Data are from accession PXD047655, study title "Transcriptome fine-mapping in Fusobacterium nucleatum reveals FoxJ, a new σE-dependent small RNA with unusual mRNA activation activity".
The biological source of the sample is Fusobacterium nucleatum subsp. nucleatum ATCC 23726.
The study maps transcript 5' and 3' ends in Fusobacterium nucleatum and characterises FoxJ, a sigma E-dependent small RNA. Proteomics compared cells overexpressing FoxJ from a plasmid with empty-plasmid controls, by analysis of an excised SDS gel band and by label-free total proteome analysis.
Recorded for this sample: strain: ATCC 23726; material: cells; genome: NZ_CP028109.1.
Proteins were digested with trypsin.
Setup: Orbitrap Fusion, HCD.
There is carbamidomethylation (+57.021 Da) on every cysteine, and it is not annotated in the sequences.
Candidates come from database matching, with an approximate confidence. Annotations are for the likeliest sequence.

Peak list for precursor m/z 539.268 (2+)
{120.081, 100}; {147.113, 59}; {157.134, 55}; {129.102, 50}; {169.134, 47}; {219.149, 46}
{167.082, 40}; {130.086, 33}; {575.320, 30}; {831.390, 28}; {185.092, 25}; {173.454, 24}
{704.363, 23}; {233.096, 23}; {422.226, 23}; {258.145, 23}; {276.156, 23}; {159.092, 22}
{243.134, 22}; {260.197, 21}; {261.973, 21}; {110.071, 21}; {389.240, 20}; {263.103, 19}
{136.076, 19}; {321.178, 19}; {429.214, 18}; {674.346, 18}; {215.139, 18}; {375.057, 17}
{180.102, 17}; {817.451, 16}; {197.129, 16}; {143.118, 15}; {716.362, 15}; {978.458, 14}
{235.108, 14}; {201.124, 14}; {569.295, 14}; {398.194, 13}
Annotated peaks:
147.113,y1
321.178,y3
422.226,y4
569.295,y5
716.362,y6
831.390,y7
978.458,y8
129.102,y1-H2O
130.086,y1-NH3
219.149,a2
120.081,F immonium
Putative peptide: VFDFFTSSK (confidence 99%)
Modifications: none
Backbone bonds with an ion: 7 of 8
Order not shown by the fragments: none